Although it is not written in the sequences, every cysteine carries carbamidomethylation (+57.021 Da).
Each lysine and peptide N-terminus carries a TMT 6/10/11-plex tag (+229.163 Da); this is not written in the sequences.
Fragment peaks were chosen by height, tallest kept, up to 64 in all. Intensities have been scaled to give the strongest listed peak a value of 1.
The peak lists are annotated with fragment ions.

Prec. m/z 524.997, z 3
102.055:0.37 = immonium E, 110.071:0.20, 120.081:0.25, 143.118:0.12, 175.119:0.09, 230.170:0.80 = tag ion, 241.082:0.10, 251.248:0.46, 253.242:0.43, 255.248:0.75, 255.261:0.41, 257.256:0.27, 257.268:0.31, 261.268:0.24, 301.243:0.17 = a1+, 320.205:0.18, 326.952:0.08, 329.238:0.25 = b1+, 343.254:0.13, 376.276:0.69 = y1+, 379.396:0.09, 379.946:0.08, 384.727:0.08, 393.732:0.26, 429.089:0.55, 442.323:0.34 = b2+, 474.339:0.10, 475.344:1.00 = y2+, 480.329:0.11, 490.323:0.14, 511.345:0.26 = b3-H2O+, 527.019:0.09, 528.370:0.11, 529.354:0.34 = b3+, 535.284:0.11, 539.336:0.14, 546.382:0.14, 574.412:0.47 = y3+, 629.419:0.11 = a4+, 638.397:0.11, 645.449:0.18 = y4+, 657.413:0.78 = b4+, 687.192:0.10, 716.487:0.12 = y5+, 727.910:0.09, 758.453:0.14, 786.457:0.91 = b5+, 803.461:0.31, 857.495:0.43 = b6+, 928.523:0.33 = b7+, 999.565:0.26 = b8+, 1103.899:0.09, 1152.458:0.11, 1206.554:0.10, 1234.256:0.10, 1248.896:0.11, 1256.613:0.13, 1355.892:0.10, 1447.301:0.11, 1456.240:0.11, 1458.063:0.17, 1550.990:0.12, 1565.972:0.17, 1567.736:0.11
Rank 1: VLSQEAAAVVK (firm, 99%)
Elemental formula: C65[13C]8H127N15[15N]2O20
Theoretical neutral mass: 1571.9652 Da
Share of listed intensity explained: 48%
Protein's organism: Cyprinodon variegatus
Measured neutral mass: 1571.969 Da

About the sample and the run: The biological source of the sample is Cyprinodon variegatus. Experimental condition: run type: fraction series; material: liver; sex: male; TMT mix: 5 ethinyl estradiol 100 ng/L pools and 5 solvent control (DMSO) pools; time: 7 days exposure. Peptides were generated by digestion with trypsin. The peptides were measured on LTQ Orbitrap Elite.